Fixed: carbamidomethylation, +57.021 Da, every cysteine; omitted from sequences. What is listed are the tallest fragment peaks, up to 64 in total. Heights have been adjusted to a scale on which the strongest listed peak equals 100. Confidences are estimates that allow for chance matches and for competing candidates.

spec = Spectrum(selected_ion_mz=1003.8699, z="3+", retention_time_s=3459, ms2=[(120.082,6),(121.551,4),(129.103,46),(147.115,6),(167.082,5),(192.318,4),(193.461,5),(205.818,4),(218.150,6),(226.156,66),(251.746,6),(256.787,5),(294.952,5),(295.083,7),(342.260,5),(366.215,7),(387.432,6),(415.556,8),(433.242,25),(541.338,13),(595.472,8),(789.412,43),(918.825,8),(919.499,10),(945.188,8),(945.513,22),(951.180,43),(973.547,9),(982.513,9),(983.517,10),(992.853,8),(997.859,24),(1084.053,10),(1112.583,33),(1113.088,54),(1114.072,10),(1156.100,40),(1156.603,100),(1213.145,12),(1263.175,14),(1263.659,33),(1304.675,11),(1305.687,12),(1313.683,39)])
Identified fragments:
ion	m/z
y22²⁺ iso1	1156.60
y21²⁺ iso1	1113.09
y1-H2O	129.10
y8	789.41
y27³⁺	951.18
y22²⁺	1156.10
y25²⁺	1313.68
y21²⁺	1112.58
y4	433.24
precursor-H2O³⁺	997.86
y24²⁺	1263.18
int. PKTTL	541.34
y12 iso1	1305.69
y12	1304.68
y20²⁺	1084.05
y26³⁺	918.83
b4-H2O	366.22
immonium F	120.08
y2	218.15
y1	147.12
Possible identities: {"ASPKTTLSGGFFVAVIERVEMPTSASQAK": "good"}
PTMs: none; Formula: C133H217N35O42S; Theoretical neutral mass: 3008.5641 Da; Mass error: +7.9 ppm; Matched intensity: 67%; Backbone bonds with an ion: 12 of 28; Protein: Putative methyltransferase NSUN5C (NSUN5P2, Q63ZY6); Order taken from the database: A1-S2, T6-L7, G10-E17, R18-M21, P22-A25, S26-Q27

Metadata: Organism: Homo sapiens. Proteolysis was carried out with trypsin. Fragmentation method: HCD.